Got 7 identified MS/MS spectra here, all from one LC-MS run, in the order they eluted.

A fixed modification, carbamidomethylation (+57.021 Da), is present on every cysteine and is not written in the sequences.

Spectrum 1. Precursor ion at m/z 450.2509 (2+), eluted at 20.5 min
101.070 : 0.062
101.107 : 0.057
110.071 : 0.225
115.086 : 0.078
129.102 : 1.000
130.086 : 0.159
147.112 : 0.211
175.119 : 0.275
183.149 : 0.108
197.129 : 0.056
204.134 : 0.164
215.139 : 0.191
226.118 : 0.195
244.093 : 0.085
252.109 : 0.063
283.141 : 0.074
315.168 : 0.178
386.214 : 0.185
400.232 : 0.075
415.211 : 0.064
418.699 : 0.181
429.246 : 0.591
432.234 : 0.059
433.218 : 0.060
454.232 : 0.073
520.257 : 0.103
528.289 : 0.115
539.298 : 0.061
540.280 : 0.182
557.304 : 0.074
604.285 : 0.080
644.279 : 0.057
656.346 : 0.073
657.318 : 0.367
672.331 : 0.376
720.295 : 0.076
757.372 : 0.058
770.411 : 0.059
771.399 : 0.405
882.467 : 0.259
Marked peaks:
147.112,y1 +K
204.134,y2 +G
429.246,y4 +PQ
557.304,y5 +Q
672.331,y6 +D
771.399,y7 +V
129.102,y1-H2O
130.086,y1-NH3
315.168,y3-NH3
540.280,y5-NH3
454.232,b4-NH3
101.107,a1
283.141,internal PQG
101.070,imm(Q)
Matches:
- KVDQPQGK, very strong
PTMs: none
Chemical formula: C38H66N12O13
Cleavages seen: 6 of 7
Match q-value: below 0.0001
Neutral mass: 898.487 Da

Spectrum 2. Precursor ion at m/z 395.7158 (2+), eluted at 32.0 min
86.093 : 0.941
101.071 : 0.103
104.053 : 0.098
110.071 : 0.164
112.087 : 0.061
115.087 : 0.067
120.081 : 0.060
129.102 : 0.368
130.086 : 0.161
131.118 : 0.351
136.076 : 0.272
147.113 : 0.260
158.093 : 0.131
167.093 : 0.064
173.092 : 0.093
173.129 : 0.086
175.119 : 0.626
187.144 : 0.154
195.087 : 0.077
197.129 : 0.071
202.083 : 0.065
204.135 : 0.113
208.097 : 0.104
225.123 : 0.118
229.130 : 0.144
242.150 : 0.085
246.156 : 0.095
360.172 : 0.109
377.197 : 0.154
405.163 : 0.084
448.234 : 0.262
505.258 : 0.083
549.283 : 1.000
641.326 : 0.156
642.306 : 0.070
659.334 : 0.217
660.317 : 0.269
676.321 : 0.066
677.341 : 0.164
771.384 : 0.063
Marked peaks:
175.119,y1 +R
246.156,y2 +A
377.197,y3 +M
448.234,y4 +A
549.283,y5 +T
677.341,y6 +Q
242.150,b2 +LQ
158.093,y1-NH3
229.130,y2-NH3
360.172,y3-NH3
659.334,y6-H2O
660.317,y6-NH3
225.123,b2-NH3
173.092,internal TA
101.071,imm(Q)
104.053,imm(M)
112.087,imm(R-NH3)
Matches:
- LQTAMAR, very strong
PTMs: none
Chemical formula: C32H59N11O10S
Cleavages seen: 6 of 6
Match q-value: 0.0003
Neutral mass: 789.417 Da

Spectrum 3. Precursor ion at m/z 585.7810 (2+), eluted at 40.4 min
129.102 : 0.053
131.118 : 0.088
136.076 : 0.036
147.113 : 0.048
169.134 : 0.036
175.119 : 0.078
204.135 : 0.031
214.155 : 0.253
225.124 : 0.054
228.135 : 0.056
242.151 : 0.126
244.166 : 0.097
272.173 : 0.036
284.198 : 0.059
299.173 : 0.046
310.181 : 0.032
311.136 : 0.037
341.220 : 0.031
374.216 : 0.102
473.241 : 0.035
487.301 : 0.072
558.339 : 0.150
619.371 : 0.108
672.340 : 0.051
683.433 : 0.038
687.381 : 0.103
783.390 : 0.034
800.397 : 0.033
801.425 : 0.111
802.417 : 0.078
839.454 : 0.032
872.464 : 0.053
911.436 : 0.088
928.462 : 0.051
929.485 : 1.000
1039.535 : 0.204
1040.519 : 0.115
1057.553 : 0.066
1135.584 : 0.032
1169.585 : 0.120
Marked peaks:
175.119,y1 +R
272.173,y2 +P
619.371,y5 +PIH
839.454,y7 +GY
136.076,imm(Y)
Matches:
- DSEGYPIHPR, strong
PTMs: none
Chemical formula: C51H75N15O17
Cleavages seen: 4 of 9
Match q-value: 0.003
Neutral mass: 1169.547 Da
Probable second peptide in the scan: IQGANEAIAQR (2+), giving b2 242.151, b3 299.173, y3 374.216, y4 487.301, y5 558.339, y6 687.381, y7 801.425, y8 872.464, y9 929.485

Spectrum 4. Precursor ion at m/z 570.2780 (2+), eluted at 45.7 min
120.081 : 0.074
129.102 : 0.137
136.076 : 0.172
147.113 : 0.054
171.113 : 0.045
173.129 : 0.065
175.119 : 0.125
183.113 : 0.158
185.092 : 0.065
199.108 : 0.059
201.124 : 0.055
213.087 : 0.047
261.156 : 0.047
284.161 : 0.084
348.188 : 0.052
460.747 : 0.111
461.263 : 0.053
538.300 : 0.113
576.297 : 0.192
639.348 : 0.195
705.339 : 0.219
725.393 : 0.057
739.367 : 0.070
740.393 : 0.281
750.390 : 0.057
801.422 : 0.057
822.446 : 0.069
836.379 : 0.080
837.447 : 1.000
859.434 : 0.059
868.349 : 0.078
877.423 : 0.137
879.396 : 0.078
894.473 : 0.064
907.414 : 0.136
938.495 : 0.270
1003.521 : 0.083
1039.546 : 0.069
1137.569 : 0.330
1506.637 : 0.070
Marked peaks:
175.119,y1 +R
879.396,y7
261.156,b2 +LF
348.188,b3 +S
120.081,imm(F)
136.076,imm(Y)
Matches:
- LFSYTDTHR, strong
PTMs: none
Chemical formula: C51H74N14O16
Cleavages seen: 3 of 8
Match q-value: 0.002
Neutral mass: 1138.541 Da
Probable second peptide in the scan: VTTPTTTVYR (2+), giving b2 201.124, y4 538.300, y5 639.348, y6 740.393, y7 837.447, y8 938.495, y9 1039.546

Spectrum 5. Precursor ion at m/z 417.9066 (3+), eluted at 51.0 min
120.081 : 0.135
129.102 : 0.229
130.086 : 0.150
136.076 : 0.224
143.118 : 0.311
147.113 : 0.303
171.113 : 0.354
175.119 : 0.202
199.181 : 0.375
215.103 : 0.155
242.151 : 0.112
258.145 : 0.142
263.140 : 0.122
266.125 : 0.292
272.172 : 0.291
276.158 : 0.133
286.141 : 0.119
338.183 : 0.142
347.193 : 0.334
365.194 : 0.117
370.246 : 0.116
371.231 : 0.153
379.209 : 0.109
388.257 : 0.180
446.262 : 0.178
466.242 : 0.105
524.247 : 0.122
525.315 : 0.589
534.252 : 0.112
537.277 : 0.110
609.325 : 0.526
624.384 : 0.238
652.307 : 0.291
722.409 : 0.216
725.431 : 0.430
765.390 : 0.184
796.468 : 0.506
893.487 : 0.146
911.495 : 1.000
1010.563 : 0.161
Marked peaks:
147.113,y1 +K
388.257,y3 +QL
525.315,y4 +H
624.384,y5 +V
725.431,y6 +T
796.468,y7 +A
911.495,y8 +D
1010.563,y9 +V
171.113,b2 +LG
242.151,b3 +A
129.102,y1-H2O
130.086,y1-NH3
370.246,y3-H2O
371.231,y3-NH3
893.487,y8-H2O
143.118,a2
215.103,internal VD
266.125,internal HQ
286.141,internal AVD
338.183,internal TVH
365.194,internal VHQ
379.209,internal HQL
466.242,internal TVHQ
Matches:
- LGAVDATVHQLK, very strong
PTMs: none
Chemical formula: C55H94N16O17
Cleavages seen: 9 of 11
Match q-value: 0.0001
Neutral mass: 1250.698 Da

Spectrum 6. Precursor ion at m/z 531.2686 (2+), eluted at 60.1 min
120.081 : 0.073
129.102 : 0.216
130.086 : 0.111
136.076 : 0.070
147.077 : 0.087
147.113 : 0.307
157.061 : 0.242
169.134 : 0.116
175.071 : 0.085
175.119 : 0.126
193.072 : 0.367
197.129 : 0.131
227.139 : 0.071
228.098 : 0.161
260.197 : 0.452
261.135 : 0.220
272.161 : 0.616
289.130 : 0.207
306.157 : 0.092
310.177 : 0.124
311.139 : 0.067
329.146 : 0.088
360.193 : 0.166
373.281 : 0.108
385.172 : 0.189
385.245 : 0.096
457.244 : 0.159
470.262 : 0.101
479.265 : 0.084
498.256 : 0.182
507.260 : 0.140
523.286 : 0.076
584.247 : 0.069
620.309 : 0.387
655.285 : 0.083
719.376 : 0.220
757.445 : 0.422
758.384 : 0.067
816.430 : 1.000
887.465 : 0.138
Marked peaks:
147.113,y1 +K
310.177,y2 +Y
457.244,y3 +F
620.309,y4 +Y
719.376,y5 +V
360.193,y5++
816.430,y6 +P
887.465,y7 +A
175.071,b2 +SS
129.102,y1-H2O
130.086,y1-NH3
157.061,b2-H2O
228.098,b3-H2O
147.077,a2
169.134,internal PV-CO
197.129,internal PV
311.139,internal YF
507.260,internal PVYF
120.081,imm(F)
136.076,imm(Y)
Matches:
- SSAPVYFYK, very strong
PTMs: none
Chemical formula: C52H72N10O14
Cleavages seen: 7 of 8
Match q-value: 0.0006
Neutral mass: 1060.523 Da

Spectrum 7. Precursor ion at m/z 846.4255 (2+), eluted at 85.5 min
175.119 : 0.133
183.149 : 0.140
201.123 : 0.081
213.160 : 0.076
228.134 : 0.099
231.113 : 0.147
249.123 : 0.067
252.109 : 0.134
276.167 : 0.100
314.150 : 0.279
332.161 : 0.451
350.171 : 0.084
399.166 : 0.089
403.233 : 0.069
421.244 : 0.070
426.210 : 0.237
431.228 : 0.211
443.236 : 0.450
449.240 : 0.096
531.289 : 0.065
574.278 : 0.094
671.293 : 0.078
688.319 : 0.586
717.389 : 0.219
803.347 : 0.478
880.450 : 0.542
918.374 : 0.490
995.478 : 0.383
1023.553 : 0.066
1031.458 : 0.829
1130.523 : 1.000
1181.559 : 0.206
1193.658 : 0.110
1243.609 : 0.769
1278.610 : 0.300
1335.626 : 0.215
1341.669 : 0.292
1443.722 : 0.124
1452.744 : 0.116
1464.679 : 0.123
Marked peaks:
175.119,y1 +R
443.236,y4 +PGN
574.278,y5 +M
688.319,y6 +N
803.347,y7 +D
918.374,y8 +D
1031.458,y9 +L
1130.523,y10 +V
1243.609,y11 +I
1443.722,y13 +TV
249.123,b2 +FT
350.171,b3 +T
449.240,b4 +V
426.210,y4-NH3
671.293,y6-NH3
231.113,b2-H2O
332.161,b3-H2O
431.228,b4-H2O
421.244,a4
201.123,internal TV
213.160,internal VI
Matches:
- FTTVIVLDDNMPGNR, very strong
PTMs: none
Chemical formula: C73H118N20O24S
Cleavages seen: 11 of 14
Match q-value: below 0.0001
Neutral mass: 1690.836 Da

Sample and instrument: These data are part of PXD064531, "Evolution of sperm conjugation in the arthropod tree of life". Recorded for this sample: organism: Cuerna striata; material: spermatostyles (pooled from several males); extract: SDS-PAGE gel slice, in-gel tryptic digest; fraction: gel slice 2. Enzyme used for proteolysis: trypsin. Data acquired on Orbitrap Fusion Lumos.